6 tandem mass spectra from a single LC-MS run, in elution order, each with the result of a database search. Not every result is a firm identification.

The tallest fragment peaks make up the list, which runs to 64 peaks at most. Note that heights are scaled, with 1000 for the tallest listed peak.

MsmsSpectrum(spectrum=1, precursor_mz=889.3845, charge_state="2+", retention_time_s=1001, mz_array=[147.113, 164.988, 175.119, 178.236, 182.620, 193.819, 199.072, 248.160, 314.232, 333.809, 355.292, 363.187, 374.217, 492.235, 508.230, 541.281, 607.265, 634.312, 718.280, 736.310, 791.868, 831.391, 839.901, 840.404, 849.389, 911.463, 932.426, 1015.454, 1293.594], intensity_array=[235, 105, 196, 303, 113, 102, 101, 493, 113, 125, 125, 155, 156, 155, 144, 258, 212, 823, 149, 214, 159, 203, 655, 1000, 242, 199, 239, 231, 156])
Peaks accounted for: none
Sequence: unknown

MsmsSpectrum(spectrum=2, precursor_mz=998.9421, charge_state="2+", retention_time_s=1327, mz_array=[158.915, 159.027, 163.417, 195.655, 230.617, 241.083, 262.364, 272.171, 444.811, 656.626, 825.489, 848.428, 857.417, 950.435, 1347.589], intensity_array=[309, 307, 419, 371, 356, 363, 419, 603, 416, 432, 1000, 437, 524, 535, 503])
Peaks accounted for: none
Sequence: none found

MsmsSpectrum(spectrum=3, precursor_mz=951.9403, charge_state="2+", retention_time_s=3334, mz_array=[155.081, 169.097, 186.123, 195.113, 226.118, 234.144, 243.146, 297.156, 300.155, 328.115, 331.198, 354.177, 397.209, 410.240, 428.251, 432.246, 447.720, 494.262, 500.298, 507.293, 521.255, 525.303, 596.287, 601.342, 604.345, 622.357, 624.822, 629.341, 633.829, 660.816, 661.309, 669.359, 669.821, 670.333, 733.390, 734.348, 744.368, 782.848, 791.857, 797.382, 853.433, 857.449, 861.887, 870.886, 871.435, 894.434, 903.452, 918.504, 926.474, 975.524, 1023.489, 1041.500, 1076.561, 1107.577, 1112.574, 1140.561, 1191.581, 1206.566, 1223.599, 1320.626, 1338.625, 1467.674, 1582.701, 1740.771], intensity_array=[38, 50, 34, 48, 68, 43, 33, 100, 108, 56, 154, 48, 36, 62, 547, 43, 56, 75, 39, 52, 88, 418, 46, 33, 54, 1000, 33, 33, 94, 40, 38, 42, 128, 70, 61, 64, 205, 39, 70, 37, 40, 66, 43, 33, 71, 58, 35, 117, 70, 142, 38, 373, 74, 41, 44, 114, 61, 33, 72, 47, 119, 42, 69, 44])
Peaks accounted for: none
Sequence: unassigned

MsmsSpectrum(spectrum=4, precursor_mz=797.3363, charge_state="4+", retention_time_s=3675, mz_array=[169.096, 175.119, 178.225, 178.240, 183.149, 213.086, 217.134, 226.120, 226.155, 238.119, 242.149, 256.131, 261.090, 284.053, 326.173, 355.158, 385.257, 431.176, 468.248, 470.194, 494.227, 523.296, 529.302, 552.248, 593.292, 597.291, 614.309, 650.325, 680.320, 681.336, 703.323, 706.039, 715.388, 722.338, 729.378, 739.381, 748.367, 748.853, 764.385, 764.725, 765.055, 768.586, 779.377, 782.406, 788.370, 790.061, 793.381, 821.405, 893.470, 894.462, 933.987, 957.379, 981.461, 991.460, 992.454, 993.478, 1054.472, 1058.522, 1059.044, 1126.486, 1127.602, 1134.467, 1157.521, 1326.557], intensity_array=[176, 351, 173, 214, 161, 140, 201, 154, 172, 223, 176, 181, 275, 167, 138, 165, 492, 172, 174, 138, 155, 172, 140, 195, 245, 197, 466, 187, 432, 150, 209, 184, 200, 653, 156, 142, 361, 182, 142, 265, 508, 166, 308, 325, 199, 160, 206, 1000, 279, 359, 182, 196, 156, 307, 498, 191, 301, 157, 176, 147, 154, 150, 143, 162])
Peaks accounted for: y1 175.119, y3 385.257, y4 552.248, b4 494.227, b5 593.292, b6 722.338, b7 821.405, b15^2 779.377, y5-H3PO4 614.309, y8-H3PO4^2 470.194, y18-H3PO4^2 957.379, y22-H3PO4^2 1134.467, b10-H2O 1058.522, int PAS-H2O 238.119, int PAS 256.131, int EVP 326.173, int SDVE 431.176
Sequence: KYSDVEVPASVTGHSFASDGDS[Phospho]GTC[Carbamidomethyl]S[Phospho]PLR, moderate; else KYSDVEVPASVTGHSFAS[Phospho]DGDSGTC[Carbamidomethyl]S[Phospho]PLR, very low; else KYSDVEVPASVTGHSFASDGDSGT[Phospho]C[Carbamidomethyl]S[Phospho]PLR, very low

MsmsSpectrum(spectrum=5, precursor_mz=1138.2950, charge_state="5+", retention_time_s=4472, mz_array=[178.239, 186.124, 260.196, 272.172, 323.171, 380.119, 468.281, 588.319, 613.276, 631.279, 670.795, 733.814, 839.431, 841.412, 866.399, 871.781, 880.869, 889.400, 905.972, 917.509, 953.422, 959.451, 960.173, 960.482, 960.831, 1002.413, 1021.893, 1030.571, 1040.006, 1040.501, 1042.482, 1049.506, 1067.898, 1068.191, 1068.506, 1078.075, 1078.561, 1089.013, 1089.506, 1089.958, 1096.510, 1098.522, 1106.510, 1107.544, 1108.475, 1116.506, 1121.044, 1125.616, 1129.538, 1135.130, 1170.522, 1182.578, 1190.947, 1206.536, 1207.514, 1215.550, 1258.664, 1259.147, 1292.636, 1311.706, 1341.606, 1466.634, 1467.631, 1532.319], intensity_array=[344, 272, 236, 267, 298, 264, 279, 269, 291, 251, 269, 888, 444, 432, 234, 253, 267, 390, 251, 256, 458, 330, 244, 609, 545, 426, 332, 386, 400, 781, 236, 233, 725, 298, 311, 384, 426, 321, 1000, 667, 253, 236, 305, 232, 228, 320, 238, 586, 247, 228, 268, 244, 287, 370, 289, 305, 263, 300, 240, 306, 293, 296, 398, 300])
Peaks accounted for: none
Sequence: no reliable match

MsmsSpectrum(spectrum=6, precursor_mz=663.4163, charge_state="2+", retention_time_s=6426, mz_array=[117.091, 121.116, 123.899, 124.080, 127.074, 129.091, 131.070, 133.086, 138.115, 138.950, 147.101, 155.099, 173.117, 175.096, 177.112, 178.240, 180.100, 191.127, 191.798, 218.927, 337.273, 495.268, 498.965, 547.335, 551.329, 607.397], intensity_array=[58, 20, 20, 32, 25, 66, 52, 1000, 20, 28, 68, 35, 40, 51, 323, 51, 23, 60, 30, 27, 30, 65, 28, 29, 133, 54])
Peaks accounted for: none
Sequence: unknown

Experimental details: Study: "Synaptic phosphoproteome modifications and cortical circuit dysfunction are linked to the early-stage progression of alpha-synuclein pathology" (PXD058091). This one is from Mus musculus. Experimental condition: strain: C57; material: sensorimotor cortex homogenate; treatment: alpha-synuclein preformed fibrils; time: 3 months post-injection; extract: phosphopeptide enrichment (PolyMAC). The enzyme used for digestion was trypsin. Recorded with HCD fragmentation (instrument: Orbitrap Fusion Lumos).